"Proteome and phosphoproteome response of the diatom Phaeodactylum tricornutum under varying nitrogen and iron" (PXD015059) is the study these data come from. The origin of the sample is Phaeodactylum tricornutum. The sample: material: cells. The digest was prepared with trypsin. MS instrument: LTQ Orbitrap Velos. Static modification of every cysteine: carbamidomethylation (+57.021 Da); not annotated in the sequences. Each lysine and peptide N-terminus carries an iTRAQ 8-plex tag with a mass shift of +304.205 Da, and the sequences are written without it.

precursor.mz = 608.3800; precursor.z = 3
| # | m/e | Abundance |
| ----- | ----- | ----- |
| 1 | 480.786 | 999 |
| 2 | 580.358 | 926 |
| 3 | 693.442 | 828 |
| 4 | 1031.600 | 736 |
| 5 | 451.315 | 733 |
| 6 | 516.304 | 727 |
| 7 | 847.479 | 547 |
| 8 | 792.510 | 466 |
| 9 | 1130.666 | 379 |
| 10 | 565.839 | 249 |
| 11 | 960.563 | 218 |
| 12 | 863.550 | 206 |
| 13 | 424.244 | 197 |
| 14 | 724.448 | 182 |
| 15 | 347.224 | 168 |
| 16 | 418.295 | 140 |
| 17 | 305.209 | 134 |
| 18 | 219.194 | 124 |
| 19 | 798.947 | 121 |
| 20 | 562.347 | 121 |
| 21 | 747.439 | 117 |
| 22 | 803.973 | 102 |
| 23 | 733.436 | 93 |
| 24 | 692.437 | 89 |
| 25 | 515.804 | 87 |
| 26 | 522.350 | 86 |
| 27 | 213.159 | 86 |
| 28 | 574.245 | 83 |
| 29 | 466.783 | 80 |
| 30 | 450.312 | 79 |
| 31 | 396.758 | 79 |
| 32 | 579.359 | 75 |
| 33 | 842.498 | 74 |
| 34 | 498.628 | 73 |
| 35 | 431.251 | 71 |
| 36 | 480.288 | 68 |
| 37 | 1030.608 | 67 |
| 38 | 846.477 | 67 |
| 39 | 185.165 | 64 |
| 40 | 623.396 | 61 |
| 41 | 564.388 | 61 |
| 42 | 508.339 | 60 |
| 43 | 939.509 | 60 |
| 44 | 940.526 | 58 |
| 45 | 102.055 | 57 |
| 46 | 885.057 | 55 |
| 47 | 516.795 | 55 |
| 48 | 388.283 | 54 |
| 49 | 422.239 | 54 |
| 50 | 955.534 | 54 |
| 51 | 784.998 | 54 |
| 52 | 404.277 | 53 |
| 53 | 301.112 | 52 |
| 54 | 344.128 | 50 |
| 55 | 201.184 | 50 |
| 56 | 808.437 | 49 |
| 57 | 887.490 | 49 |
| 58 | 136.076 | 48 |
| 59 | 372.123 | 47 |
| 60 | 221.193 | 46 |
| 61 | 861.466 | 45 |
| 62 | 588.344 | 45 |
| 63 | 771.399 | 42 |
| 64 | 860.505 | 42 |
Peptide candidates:
1) LSLDNLAVLEK: very likely, 90%
PTMs: only the fixed ones
Calculated mass: 1822.1025 Da
Share of listed intensity explained: 54%
Bonds covered: 8 of 10
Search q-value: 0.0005
Species: Phaeodactylum tricornutum
Residues whose order the peaks leave open: S2-D4
What each peak is: 102.055 Imm-E, 185.165 VL-CO internal, 213.159 VL internal, 305.209 tag ion, 347.224 y3^2, 396.758 y4^2, 418.295 b1, 451.315 y1, 562.347 y2-H2O, 580.358 y2, 693.442 y3, 733.436 b4, 792.510 y4, 847.479 b5, 863.550 y5, 960.563 b6, 1031.600 b7, 1130.666 b8